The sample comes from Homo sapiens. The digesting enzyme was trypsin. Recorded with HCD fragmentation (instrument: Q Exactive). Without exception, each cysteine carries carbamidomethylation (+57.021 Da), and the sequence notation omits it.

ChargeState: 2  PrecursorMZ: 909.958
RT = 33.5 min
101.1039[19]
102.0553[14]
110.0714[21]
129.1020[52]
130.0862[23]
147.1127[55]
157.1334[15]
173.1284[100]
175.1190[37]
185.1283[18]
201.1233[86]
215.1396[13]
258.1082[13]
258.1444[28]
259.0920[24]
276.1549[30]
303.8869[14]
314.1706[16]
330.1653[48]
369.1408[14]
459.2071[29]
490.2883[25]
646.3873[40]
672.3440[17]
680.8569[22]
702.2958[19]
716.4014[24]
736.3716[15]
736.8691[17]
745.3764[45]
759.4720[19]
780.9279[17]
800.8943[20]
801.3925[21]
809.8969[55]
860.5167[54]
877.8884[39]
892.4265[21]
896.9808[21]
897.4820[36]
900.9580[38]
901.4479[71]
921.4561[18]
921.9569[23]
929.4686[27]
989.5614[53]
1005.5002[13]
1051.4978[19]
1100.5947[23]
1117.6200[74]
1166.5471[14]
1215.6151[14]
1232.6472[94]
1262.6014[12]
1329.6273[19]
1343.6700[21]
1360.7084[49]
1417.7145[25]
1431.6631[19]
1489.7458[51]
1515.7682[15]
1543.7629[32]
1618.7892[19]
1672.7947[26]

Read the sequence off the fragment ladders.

With a charge of 2+, the precursor at m/z 909.958 amounts to 1817.901 Da as a neutral molecule.

y-ion ladder, read starting at the C-terminus, from H2O plus a proton (19.018):
y1 147.1127: +128.0949 = K
y2 276.1549: +129.0422 = E
y4 490.2883: +214.1334 = a gap that fits L/I + T (order open)
y5 646.3873: +156.0990 = R
y6 759.4720: +113.0847 = L/I
y7 860.5167: +101.0447 = T
y8 989.5614: +129.0447 = E
y9 1117.6200: +128.0586 = Q
y10 1232.6472: +115.0272 = D
y11 1360.7084: +128.0612 = Q
y12 1489.7458: +129.0374 = E
y13 1618.7892: +129.0434 = E
Final y -> MH+: 200.12 = a gap that fits L/I + S, or T + V (order open)

b ions in order from the N-terminus, measured from a proton (1.007):
b2 201.1233: +200.1160 = a gap that fits L/I + S, or T + V (order open)
b3 330.1653: +129.0420 = E
b4 459.2071: +129.0418 = E
b6 702.2958: +243.0887 = a gap that fits D + Q, or E + N, or G + W (order open)
b? 1329.6273: +627.3315 = a gap, left open
b? 1543.7629: +214.1356 = a gap that fits L/I + T (order open)
b? 1672.7947: +129.0318 = E
What remains between the final b ion and the whole peptide (MH+, less water)? 128.10 = K

Partial sequence: <200.1160>EEQDQETLR<214.1356>EK. I and L are not distinguished.

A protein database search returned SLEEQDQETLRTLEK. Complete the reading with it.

The gap of 200.1160 is SL, calculated 200.116.
The gap of 214.1356 is TL, calculated 214.132.
The peptide's calculated mass is 1817.901 Da.

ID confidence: very high, 99%
Fragment ions:
102.0553 immonium E
129.1020 y1-18
130.0862 y1-17
147.1127 y1
173.1284 a2
201.1233 b2
215.1396 internal TL
258.1082 internal EQ
258.1444 y2-18
259.0920 internal EE
276.1549 y2
330.1653 b3
459.2071 b4
490.2883 y4
646.3873 y5
672.3440 y11-17^2
680.8569 y11^2
702.2958 b6
736.3716 y12-18^2
736.8691 y12-17^2
745.3764 y12^2
759.4720 y6
800.8943 y13-18^2
801.3925 y13-17^2
809.8969 y13^2
860.5167 y7
900.9580 parent-18^2
901.4479 parent-17^2
989.5614 y8
1100.5947 y9-17
1117.6200 y9
1215.6151 y10-17
1232.6472 y10
1329.6273 b11
1343.6700 y11-17
1360.7084 y11
1489.7458 y12
1515.7682 a13
1543.7629 b13
1618.7892 y13
1672.7947 b14